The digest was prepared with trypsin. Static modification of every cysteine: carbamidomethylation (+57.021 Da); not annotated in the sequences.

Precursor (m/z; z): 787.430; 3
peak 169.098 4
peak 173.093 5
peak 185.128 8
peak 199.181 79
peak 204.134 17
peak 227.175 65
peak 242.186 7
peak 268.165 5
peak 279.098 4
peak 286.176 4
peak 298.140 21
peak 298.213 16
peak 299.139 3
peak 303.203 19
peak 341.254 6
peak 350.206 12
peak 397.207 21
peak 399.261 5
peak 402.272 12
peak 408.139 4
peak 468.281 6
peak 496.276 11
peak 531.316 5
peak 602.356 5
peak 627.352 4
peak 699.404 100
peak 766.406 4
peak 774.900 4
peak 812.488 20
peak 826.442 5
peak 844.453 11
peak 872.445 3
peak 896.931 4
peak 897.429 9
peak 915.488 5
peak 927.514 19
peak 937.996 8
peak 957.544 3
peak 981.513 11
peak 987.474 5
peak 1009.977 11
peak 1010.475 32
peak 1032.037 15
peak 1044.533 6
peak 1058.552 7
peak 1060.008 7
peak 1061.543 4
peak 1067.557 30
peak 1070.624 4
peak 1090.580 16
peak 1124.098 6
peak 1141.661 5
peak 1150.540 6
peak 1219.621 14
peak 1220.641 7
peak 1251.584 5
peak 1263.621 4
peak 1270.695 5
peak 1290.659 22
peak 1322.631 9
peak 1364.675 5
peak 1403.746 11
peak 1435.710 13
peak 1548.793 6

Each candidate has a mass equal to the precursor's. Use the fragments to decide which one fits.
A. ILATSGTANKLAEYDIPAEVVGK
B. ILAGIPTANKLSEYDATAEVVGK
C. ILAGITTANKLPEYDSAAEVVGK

Choose A, ILATSGTANKLAEYDIPAEVVGK.

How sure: 0.99
Peak identities:
169.098  internal-PA
173.093  internal-AT
185.128  internal-LA
199.181  a2
204.134  y2
227.175  b2
242.186  internal-KL
279.098  internal-YD
286.176  y3-17
298.140  internal-PAE
298.213  b3
303.203  y3
350.206  y7^2
397.207  internal-DIPA
399.261  b4
402.272  y4
408.139  internal-EYD
468.281  b5-18
496.276  internal-PAEVV
531.316  y5
602.356  y6
699.404  y7
774.900  b15^2
812.488  y8
915.488  b18^2
927.514  y9
937.996  y18^2
957.544  b10
981.513  y19^2
1032.037  y20^2
1058.552  y21-18^2
1067.557  y21^2
1070.624  b11
1090.580  y10
1124.098  y22^2
1141.661  b12
1219.621  y11
1270.695  b13
1290.659  y12
1403.746  y13
1548.793  b15